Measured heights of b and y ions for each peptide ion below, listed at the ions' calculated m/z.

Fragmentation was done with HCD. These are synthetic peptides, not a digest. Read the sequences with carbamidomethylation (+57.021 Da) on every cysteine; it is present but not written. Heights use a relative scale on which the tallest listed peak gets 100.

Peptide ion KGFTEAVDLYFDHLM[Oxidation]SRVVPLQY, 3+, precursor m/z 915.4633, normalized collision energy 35
182.0812:50 <y(1)>
186.1237:18 <b(2)>
310.1397:64 <y(2)>
333.1921:28 <b(3)>
423.2238:10 <y(3)>
434.2398:12 <b(4)>
520.2766:100 <y(4)>
563.2824:23 <b(5)>
619.3450:13 <y(5)>
634.3195:28 <b(6)>
679.8661:11 <y(11)++>
733.3879:39 <b(7)>
737.3796:6 <y(12)++>
762.3619:25 <b(13)++>
810.9138:6 <y(13)++>
818.9039:7 <b(14)++>
848.4149:59 <b(8)>
874.5145:5 <y(7)>
961.4989:48 <b(9)>
1013.9882:10 <b(17)++>
1063.5225:16 <b(18)++>
1091.5537:8 <y(18)++>
1108.5819:13 <y(9)>
1113.0566:31 <b(19)++>
1124.5623:22 <b(10)>
1218.1250:11 <b(21)++>
1221.6660:11 <y(10)>
1386.6576:11 <b(12)>

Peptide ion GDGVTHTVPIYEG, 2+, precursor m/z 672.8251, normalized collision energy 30
205.0819:23 <y(2)>
368.1452:37 <y(3)>
432.7141:30 <b(9)++>
578.2820:28 <y(5)>
668.2998:24 <b(7)>
767.3682:85 <b(8)>
864.4210:11 <b(9)>
977.5051:100 <b(10)>
1140.5684:30 <b(11)>

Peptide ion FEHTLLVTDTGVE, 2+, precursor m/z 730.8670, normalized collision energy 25
148.0604:81 <y(1)>
247.1288:61 <y(2)>
277.1183:2 <b(2)>
304.1503:18 <y(3)>
405.1980:25 <y(4)>
414.1772:8 <b(3)>
420.7343:3 <b(7)++>
471.2582:3 <b(8)++>
515.2249:11 <b(4)>
520.2249:9 <y(5)>
528.7717:15 <b(9)++>
579.2955:27 <b(10)++>
607.8062:68 <b(11)++>
621.2726:36 <y(6)>
628.3090:31 <b(5)>
657.3328:22 <y(12)++>
657.3405:22 <b(12)++>
720.3410:10 <y(7)>
741.3930:64 <b(6)>
833.4251:3 <y(8)>
840.4614:100 <b(7)>
941.5091:25 <b(8)>
1056.5360:27 <b(9)>
1157.5837:23 <b(10)>
1214.6052:94 <b(11)>
1313.6583:14 <y(12)>
1313.6736:14 <b(12)>

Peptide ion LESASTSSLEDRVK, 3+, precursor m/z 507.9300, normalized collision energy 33
147.1128:17 <y(1)>
201.6448:1 <y(3)++>
243.1339:47 <b(2)>
246.1812:2 <y(2)>
259.1583:1 <y(4)++>
330.1660:5 <b(3)>
380.2216:3 <y(6)++>
401.2031:1 <b(4)>
402.2823:15 <y(3)>
423.7376:6 <y(7)++>
467.2536:10 <y(8)++>
517.3093:16 <y(4)>
517.7775:15 <y(9)++>
561.2935:40 <y(10)++>
596.8120:18 <y(11)++>
640.3281:100 <y(12)++>
646.3519:32 <y(5)>
704.8494:34 <y(13)++>
759.4359:21 <y(6)>
846.4680:30 <y(7)>
933.5000:34 <y(8)>
1034.5476:15 <y(9)>
1121.5797:18 <y(10)>
1192.6168:2 <y(11)>

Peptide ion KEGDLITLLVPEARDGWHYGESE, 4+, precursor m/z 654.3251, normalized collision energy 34
148.0604:28 <y(1)>
235.0925:9 <y(2)>
258.1448:3 <b(2)>
315.1663:1 <b(3)>
328.6843:1 <b(6)++>
379.2082:7 <b(7)++>
421.1565:2 <y(4)>
430.1932:5 <b(4)>
435.7502:3 <b(8)++>
492.2922:1 <b(9)++>
511.5515:6 <y(13)+++>
543.2773:30 <b(5)>
584.2198:9 <y(5)>
653.7760:8 <y(11)++>
656.3614:19 <b(6)>
718.2973:1 <y(12)++>
721.2787:6 <y(6)>
757.4091:22 <b(7)>
766.8237:100 <y(13)++>
816.3578:21 <y(14)++>
870.4931:23 <b(8)>
872.8999:11 <y(15)++>
929.4420:4 <y(16)++>
964.3795:6 <y(8)>
979.9658:2 <y(17)++>
983.5771:13 <b(9)>
1306.5447:1 <y(11)>

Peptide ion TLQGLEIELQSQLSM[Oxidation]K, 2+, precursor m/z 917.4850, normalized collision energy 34
147.1128:18 <y(1)>
215.1390:79 <b(2)>
294.1482:45 <y(2)>
343.1976:39 <b(3)>
381.1802:100 <y(3)>
400.2191:67 <b(4)>
494.2643:51 <y(4)>
513.3031:24 <b(5)>
622.3229:25 <y(5)>
642.3457:25 <b(6)>
709.3549:82 <y(6)>
755.4298:18 <b(7)>
837.4135:39 <y(7)>
884.4724:9 <b(8)>
950.4976:57 <y(8)>
1079.5402:67 <y(9)>
1125.6150:2 <b(10)>
1192.6241:45 <y(10)>
1321.6667:38 <y(11)>
1434.7509:8 <y(12)>
1491.7723:26 <y(13)>

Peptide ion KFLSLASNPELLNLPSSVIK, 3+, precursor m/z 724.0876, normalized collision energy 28
147.1128:18 <y(1)>
260.1969:10 <y(2)>
389.2547:4 <b(3)>
446.2973:2 <y(4)>
479.7715:4 <b(9)++>
544.2928:21 <b(10)++>
589.3708:13 <b(5)>
600.8348:18 <b(11)++>
630.3821:100 <y(6)>
655.3900:14 <y(12)++>
660.4079:5 <b(6)>
743.4662:29 <y(7)>
770.9403:15 <b(14)++>
857.5091:74 <y(8)>
861.4828:44 <b(8)>
970.5931:39 <y(9)>
1083.6772:17 <y(10)>
1087.5782:46 <b(10)>
1200.6624:19 <b(11)>

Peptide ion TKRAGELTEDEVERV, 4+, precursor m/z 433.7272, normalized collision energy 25
118.0863:5 <y(1)>
230.1499:1 <b(2)>
251.6528:11 <y(4)++>
274.1874:12 <y(2)>
286.4995:2 <b(8)+++>
322.1797:3 <b(6)++>
378.7218:11 <b(7)++>
403.2299:100 <y(3)>
429.2456:27 <b(8)++>
493.7669:27 <b(9)++>
502.2984:63 <y(4)>
551.2804:88 <b(10)++>
615.8017:48 <b(11)++>
631.3409:11 <y(5)>
643.3522:6 <b(6)>
746.3679:5 <y(6)>
756.4363:7 <b(7)>
986.5266:2 <b(9)>
1101.5535:1 <b(10)>

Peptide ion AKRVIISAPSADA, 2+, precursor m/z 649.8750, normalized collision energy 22
200.1394:1 <b(2)>
205.0819:7 <y(2)>
276.1190:3 <y(3)>
356.2405:2 <b(3)>
363.1510:1 <y(4)>
420.2767:3 <b(8)++>
455.3089:2 <b(4)>
460.2038:65 <y(5)>
468.8031:8 <b(9)++>
512.3191:15 <b(10)++>
531.2409:8 <y(6)>
547.8376:40 <b(11)++>
568.3929:8 <b(5)>
605.3511:100 <b(12)++>
614.3564:5 <y(12)++>
618.2729:11 <y(7)>
681.4770:20 <b(6)>
731.3570:5 <y(8)>
768.5090:6 <b(7)>
839.5461:49 <b(8)>
936.5989:1 <b(9)>
943.5095:1 <y(10)>
1023.6309:3 <b(10)>
1094.6681:4 <b(11)>
1099.6106:1 <y(11)>

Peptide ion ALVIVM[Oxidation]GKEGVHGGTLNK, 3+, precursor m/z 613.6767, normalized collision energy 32
147.1128:16 <y(1)>
185.1284:100 <b(2)>
261.1557:18 <y(2)>
284.1969:81 <b(3)>
363.6983:24 <y(7)++>
374.2398:5 <y(3)>
397.2809:21 <b(4)>
413.2325:1 <y(8)++>
441.7432:8 <y(9)++>
475.2875:2 <y(4)>
496.3493:5 <b(5)>
506.2645:4 <y(10)++>
532.3090:5 <y(5)>
570.3120:6 <y(11)++>
589.3304:34 <y(6)>
598.8228:34 <y(12)++>
625.8499:3 <b(12)++>
643.3848:2 <b(6)>
672.3405:71 <y(13)++>
682.8714:2 <b(14)++>
721.8746:100 <y(14)++>
726.3893:23 <y(7)>
733.3952:4 <b(15)++>
778.4167:74 <y(15)++>
825.4577:2 <y(8)>
827.9509:45 <y(16)++>
846.9587:3 <b(17)++>
882.4792:13 <y(9)>
1011.5218:14 <y(10)>
1014.5652:1 <b(10)>
1113.6337:1 <b(11)>
1139.6167:1 <y(11)>
1196.6382:10 <y(12)>
1343.6736:1 <y(13)>

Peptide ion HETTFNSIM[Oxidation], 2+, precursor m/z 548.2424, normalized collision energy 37
166.0532:100 <y(1)>
235.1057:1 <b(4)++>
267.1088:32 <b(2)>
279.1373:10 <y(2)>
366.1693:1 <y(3)>
368.1565:8 <b(3)>
409.1774:3 <b(7)++>
469.2041:11 <b(4)>
616.2725:13 <b(5)>
730.3155:13 <b(6)>

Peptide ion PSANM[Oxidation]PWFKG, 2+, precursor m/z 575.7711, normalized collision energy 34
185.0921:54 <b(2)>
204.1343:100 <y(2)>
351.2027:44 <y(3)>
370.1721:30 <b(4)>
448.2102:2 <y(7)++>
517.2075:56 <b(5)>
537.2820:9 <y(4)>
614.2603:10 <b(6)>
634.3348:79 <y(5)>
781.3702:10 <y(6)>
800.3396:14 <b(7)>
895.4131:11 <y(7)>
947.4080:9 <b(8)>
966.4502:21 <y(8)>
1053.4822:51 <y(9)>

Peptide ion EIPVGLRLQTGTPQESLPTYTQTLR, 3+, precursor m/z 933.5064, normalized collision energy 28
175.1190:2 <y(1)>
243.1339:4 <b(2)>
288.2030:1 <y(2)>
340.1867:1 <b(3)>
389.2507:1 <y(3)>
439.2551:1 <b(4)>
490.2640:15 <y(8)++>
496.2766:1 <b(5)>
517.3093:2 <y(4)>
546.8060:2 <y(9)++>
609.3607:1 <b(6)>
618.3569:4 <y(5)>
745.9199:1 <b(14)++>
765.4617:2 <b(7)>
767.3990:9 <y(13)++>
781.4203:7 <y(6)>
810.4412:1 <b(15)++>
817.9229:1 <y(14)++>
853.9572:1 <b(16)++>
878.5458:1 <b(8)>
882.4680:5 <y(7)>
910.4993:1 <b(17)++>
979.5208:100 <y(8)>
1006.6044:5 <b(9)>
1092.6047:7 <y(9)>
1095.5793:1 <y(19)++>
1107.6521:2 <b(10)>
1152.1213:1 <y(20)++>
1164.6736:1 <b(11)>
1179.6368:11 <y(10)>
1180.6321:11 <y(21)++>
1230.1663:1 <y(22)++>
1265.7212:17 <b(12)>
1278.6926:16 <y(23)++>
1308.6794:7 <y(11)>
1436.7380:1 <y(12)>
1490.8325:1 <b(14)>
1533.7908:3 <y(13)>
1819.9912:2 <b(17)>

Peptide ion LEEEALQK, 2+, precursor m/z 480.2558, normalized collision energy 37
147.1128:61 <y(1)>
230.1499:6 <y(4)++>
243.1339:91 <b(2)>
275.1714:71 <y(2)>
388.2554:52 <y(3)>
459.2926:60 <y(4)>
572.2562:13 <b(5)>
588.3351:76 <y(5)>
717.3777:100 <y(6)>
846.4203:57 <y(7)>